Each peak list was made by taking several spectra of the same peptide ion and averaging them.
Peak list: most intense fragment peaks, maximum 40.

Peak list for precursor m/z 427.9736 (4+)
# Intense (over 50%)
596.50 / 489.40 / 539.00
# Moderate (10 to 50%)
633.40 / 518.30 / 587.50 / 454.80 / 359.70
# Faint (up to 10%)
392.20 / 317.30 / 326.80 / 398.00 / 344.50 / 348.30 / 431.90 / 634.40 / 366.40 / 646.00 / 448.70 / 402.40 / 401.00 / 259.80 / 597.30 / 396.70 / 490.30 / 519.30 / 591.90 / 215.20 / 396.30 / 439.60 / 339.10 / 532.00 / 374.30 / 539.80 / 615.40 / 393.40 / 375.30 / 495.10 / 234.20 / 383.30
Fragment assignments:
| m/z | ion |
|---|---|
| 234.20 | y2 +SK |
| 348.30 | y3 +N |
| 518.30 | y5 +VA |
| 633.40 | y6 +D |
| 489.40 | b9++ |
| 539.00 | b10++ +V |
| 359.70 | b10+++ |
| 596.50 | b11++ +D |
| 454.80 | b13+++ +VA |
| 615.40 | y6-H2O |
| 587.50 | b11-H2O++ |
| 392.20 | b11-H2O+++ |
| 519.30 | y5 13C |
| 634.40 | y6 13C |
Shortlist: {"HRLAQANADVDVANSK": "99%"}
Elemental formula: C70H117N25O25
Theoretical neutral mass: 1707.8652 Da
Matched intensity: 74%

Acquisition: Source organism: Schizosaccharomyces pombe. Fragmentation method: CID. Fragment tolerance: 0.5 m/z.